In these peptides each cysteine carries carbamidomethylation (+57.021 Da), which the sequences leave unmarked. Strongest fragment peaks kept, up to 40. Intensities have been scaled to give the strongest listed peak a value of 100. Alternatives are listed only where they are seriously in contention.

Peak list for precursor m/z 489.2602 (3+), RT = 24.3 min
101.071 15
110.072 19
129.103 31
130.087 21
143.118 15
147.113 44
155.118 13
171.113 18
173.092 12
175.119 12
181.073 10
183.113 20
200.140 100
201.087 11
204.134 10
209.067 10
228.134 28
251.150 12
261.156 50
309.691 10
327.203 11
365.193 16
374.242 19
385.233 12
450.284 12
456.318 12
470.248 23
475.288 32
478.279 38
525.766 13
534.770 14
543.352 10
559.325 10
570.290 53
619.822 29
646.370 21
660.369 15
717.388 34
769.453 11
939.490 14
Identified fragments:
* 147.113 = y1
* 456.318 = y4
* 543.352 = y5
* 939.490 = y9
* 470.248 = y9++
* 534.770 = y10++
* 570.290 = y11++
* 619.822 = y12++
* 228.134 = b2
* 327.203 = b3
* 129.103 = y1-H2O
* 130.087 = y1-NH3
* 525.766 = y10-H2O++
* 200.140 = a2
* 143.118 = internal VA-CO
* 171.113 = internal VA
* 173.092 = internal AE-CO
* 201.087 = internal AE
* 110.072 = immonium H
Peptide call: NLVAESGDHSPLVK (prob. 0.99)
PTMs: none | Elemental formula: C63H104N18O22 | Calculated mass: 1464.7573 Da | Intensity explained: 55% | Bond coverage: 7 of 13 | Source protein: LPS O-antigen length regulator (fepE, A0A6L9JRS9) | Species: Photorhabdus laumondii | Measured neutral mass: 1464.759 Da

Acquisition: Sample source (organism): Photorhabdus laumondii. The study examines how the Hfq-dependent small RNA ArcZ controls specialized metabolite production in entomopathogenic bacteria by base-pairing with the mRNA of the repressor HexA. Label-free proteomics of bacterial cell pellets was used alongside transcriptomics to describe the regulon. Enzyme used for proteolysis: trypsin. The mass spectrometer was Q Exactive.